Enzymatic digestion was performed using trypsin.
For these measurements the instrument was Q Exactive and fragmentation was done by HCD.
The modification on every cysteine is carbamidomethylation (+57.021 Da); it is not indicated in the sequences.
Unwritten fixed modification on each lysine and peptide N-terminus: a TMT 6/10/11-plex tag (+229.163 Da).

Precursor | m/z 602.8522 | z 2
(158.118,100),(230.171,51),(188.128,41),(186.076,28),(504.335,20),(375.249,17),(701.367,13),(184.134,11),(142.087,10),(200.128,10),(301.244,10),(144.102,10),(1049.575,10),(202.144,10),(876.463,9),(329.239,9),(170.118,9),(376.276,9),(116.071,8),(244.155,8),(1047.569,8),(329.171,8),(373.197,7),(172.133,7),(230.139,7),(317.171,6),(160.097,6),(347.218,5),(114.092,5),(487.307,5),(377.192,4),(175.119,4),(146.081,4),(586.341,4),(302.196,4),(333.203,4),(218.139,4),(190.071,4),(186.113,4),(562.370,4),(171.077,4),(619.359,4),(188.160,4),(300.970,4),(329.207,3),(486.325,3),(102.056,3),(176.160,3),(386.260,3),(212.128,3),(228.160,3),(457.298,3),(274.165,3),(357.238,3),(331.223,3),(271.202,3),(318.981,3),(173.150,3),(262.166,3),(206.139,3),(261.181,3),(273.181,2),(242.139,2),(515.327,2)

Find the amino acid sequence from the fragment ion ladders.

Precursor m/z 602.8522 at 2+ works out to 1203.690 Da neutral mass.

Series: y; read from: C-terminus; start: water plus a proton (19.018):
y1 376.276: +357.258 = K(+229.16)
y2 504.335: +128.059 = Q
y3 619.359: +115.024 = D
y ion 876.463: +257.104 = a gap that fits A + W, or E + Q (order open)
The gap from the last y ion to the whole peptide (MH+) is 328.23, which corresponds to V with the terminal +229.16

b series read N-terminus first; origin at a proton (1.007):
b1 329.239: +328.232 = V with the terminal +229.16
b2 386.260: +57.021 = G
b3 457.298: +71.038 = A
b4 586.341: +129.043 = E
b5 701.367: +115.026 = D
From: last b ion; to: whole peptide (MH+ - H2O); difference: 485.32 = a gap that fits K(+229.16) + Q (order open)

The sequence assigned to this spectrum is VGAEDQK, and its computed mass is 1203.686 Da.

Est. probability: 0.99
Fragment ions:
376.276 → y_1+
504.335 → y_2+
619.359 → y_3+
876.463 → y_6+
329.239 → b_1+
386.260 → b_2+
457.298 → b_3+
586.341 → b_4+
701.367 → b_5+
486.325 → y_2-H2O+
487.307 → y_2-NH3+
301.244 → a_1+
102.056 → Imm-E
230.171 → intact tag